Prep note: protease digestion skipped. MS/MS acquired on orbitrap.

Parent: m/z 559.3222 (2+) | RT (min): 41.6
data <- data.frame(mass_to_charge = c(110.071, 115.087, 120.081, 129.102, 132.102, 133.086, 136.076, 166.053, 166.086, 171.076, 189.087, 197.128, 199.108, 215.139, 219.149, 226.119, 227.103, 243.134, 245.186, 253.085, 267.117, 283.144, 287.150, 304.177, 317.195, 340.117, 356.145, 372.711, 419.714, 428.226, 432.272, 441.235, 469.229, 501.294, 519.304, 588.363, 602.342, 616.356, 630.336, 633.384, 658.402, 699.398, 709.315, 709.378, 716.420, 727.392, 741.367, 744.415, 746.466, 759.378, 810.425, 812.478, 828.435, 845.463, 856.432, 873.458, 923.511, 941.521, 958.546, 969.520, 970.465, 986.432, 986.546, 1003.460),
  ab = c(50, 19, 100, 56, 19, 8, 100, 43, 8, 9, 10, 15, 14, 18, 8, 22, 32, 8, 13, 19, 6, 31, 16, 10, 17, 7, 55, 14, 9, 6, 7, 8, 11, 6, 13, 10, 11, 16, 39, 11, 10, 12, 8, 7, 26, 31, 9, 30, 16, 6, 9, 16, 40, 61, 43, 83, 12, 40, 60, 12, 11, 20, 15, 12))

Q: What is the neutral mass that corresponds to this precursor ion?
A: The expression (m/z − 1.00728) × 2 evaluates to 1116.630 Da.

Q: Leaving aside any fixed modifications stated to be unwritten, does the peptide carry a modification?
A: The answer is no.

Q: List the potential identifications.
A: FRKSPQELL
Confidence: 99%

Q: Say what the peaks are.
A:
m/z 120.08: Imm-F
m/z 132.10: y1
m/z 245.19: y2
m/z 287.15: b2-NH3
m/z 304.18: b2
m/z 372.71: b6^2+
m/z 428.23: b7-H2O^2+
m/z 432.27: b3
m/z 501.29: b4-H2O
m/z 519.30: b4
m/z 588.36: a5
m/z 616.36: b5
m/z 716.42: a6
m/z 727.39: b6-NH3
m/z 744.42: b6
m/z 845.46: a7
m/z 856.43: b7-NH3
m/z 873.46: b7
m/z 958.55: a8
m/z 969.52: b8-NH3
m/z 986.55: b8